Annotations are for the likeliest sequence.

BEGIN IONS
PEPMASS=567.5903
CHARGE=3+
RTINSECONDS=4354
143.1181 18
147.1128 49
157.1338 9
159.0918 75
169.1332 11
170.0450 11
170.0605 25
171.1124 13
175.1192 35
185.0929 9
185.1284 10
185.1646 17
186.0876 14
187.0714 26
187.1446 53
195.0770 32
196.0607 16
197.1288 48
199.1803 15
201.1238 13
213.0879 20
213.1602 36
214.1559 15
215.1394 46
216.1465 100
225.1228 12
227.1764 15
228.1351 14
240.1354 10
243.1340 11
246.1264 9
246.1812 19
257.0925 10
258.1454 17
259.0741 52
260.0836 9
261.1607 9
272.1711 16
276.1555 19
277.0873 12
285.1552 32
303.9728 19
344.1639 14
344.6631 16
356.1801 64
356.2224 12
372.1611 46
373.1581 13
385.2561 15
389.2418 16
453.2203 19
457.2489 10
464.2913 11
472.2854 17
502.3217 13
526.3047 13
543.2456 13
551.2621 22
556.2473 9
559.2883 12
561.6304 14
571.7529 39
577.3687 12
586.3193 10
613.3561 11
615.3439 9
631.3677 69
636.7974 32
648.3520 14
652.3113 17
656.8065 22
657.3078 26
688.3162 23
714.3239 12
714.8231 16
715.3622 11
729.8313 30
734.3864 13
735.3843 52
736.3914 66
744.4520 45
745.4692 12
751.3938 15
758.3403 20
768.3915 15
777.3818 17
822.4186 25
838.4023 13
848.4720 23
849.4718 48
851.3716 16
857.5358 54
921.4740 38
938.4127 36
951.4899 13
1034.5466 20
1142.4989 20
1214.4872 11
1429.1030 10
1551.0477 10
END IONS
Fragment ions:
  175.1192 y1 +R
  551.2621 y4 +NFD
  688.3162 y5 +H
  344.6631 y5^2+
  851.3716 y6 +Y
  938.4127 y7 +S
  543.2456 y8^2+ +F
  1142.4989 y9 +G
  571.7529 y9^2+
  656.8065 y11^2+ +GL
  714.3239 y12^2+ +D
  246.1264 a2
  159.0918 imm W
  657.3078 y11^2+ iso1
  714.8231 y12^2+ iso1
Interpretation: WSDGLGFSYHNFDR
Confidence: very likely, 90%
Close rivals: none
PTMs: none; Theoretical neutral mass: 1699.7379 Da; Intensity explained: 17%; From protein: C-type mannose receptor 2 (MRC2, A0A3Q1M5H7); Residues: 762-775; Species: Bos taurus

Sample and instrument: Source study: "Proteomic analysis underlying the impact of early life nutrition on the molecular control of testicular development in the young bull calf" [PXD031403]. Sample from Bos taurus. Testis tissue homogenized, digested with PreOmics iST kit; label-free DDA on Q Exactive HF-X with M-Class UPLC, C18 column, 85 min gradient. Conditions of this sample: material: testes parenchyma. Proteolysis was carried out with trypsin. The method of fragmentation was HCD.